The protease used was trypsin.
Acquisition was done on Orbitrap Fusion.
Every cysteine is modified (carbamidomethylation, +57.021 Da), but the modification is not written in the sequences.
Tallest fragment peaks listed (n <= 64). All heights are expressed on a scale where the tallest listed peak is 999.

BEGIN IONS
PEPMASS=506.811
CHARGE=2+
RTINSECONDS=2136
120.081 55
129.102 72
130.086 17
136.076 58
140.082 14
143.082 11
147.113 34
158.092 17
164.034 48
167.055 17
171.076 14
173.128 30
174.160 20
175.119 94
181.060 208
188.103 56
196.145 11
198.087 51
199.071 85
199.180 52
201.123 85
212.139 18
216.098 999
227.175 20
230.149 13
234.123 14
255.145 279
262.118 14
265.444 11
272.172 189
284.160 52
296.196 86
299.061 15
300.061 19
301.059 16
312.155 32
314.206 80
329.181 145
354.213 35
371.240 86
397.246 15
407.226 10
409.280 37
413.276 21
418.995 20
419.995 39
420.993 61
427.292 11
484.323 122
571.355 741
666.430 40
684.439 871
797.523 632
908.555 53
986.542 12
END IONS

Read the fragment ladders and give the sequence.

Neutral precursor mass: 1011.607 Da, from m/z 506.811 at charge 2+.

The y ions, taken from the C-terminus, build up from water plus a proton (19.018):
y1 175.119: +156.101 = R
y2 272.172: +97.053 = P
y3 371.240: +99.068 = V
y4 484.323: +113.083 = L/I
y5 571.355: +87.032 = S
y6 684.439: +113.084 = L/I
y7 797.523: +113.084 = L/I
Last y -> MH+ (whole peptide): 215.09 = possibly N + T, or Q + S

b ladder from the N-terminus, baseline proton = 1.007:
b2 216.098: +215.091 = possibly N + T, or Q + S
b3 329.181: +113.083 = L/I

Partial sequence: <215.091>LLSLVPR. L is written for L/I.

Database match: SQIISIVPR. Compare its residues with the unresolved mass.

215.091 = SQ (calculated 215.091)
The whole peptide comes to 1011.608 Da, against 1011.607 measured.

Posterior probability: 99%
Fragment ions:
158.092 → y(1)-NH3
173.128 → internal IS-CO
175.119 → y(1)
188.103 → a(2)
198.087 → b(2)-H2O
199.071 → b(2)-NH3
199.180 → internal II-CO
201.123 → internal IS
216.098 → b(2)
227.175 → internal II
255.145 → y(2)-NH3
272.172 → y(2)
296.196 → internal IIS-H2O
312.155 → b(3)-NH3
314.206 → internal IIS
329.181 → b(3)
354.213 → y(3)-NH3
371.240 → y(3)
397.246 → internal SIVP
413.276 → internal ISIV
427.292 → internal IISI
484.323 → y(4)
571.355 → y(5)
666.430 → y(6)-H2O
684.439 → y(6)
797.523 → y(7)
908.555 → y(8)-NH3